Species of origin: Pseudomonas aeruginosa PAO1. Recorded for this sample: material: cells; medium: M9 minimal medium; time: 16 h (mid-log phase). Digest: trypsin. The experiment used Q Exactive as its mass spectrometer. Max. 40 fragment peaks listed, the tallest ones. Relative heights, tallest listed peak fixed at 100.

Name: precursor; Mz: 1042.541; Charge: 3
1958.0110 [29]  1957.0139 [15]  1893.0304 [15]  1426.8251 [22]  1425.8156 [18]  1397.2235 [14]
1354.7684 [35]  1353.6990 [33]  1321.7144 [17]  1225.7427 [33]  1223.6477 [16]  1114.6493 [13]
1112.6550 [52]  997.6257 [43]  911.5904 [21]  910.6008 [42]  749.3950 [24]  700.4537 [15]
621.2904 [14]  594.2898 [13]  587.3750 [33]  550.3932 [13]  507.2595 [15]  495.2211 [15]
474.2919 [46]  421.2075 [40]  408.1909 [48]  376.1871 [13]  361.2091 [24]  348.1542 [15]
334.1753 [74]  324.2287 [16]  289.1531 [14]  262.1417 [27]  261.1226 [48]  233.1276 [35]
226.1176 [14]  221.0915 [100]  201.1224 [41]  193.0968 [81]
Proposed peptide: GYLSPYFVNKPDTM[Oxidation]AAELDSPLLLLVDK (high, 99%)
Modified residues: oxidation on M14
Elemental formula: C144H225N31O44S
Calculated mass: 3124.6042 Da
Share of listed intensity explained: 84%
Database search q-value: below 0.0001
Source protein: Chaperonin GroEL (groEL, P30718)
Position in protein: 198-225
Order not shown by the fragments: G1-Y2, P5-K10, P11-A15, P21-L22, D27-K28
Peak labels: {"a2": 193.0968, "internal LS": 201.1224, "b2": 221.0915, "internal PY-CO": 233.1276, "internal PY": 261.1226, "y2": 262.1417, "internal PLL": 324.2287, "b3": 334.1753, "internal SPY": 348.1542, "y3": 361.2091, "internal PYF": 408.1909, "b4": 421.2075, "y4": 474.2919, "internal SPYF": 495.2211, "internal PYFV": 507.2595, "internal PLLLL": 550.3932, "y5": 587.3750, "y6": 700.4537, "internal PYFVNK": 749.3950, "y8": 910.6008, "y9": 997.6257, "y10": 1112.6550, "y11": 1225.7427, "y12": 1354.7684, "y13": 1425.8156, "y13 M+1": 1426.8251, "y18": 1957.0139, "y18 M+1": 1958.0110}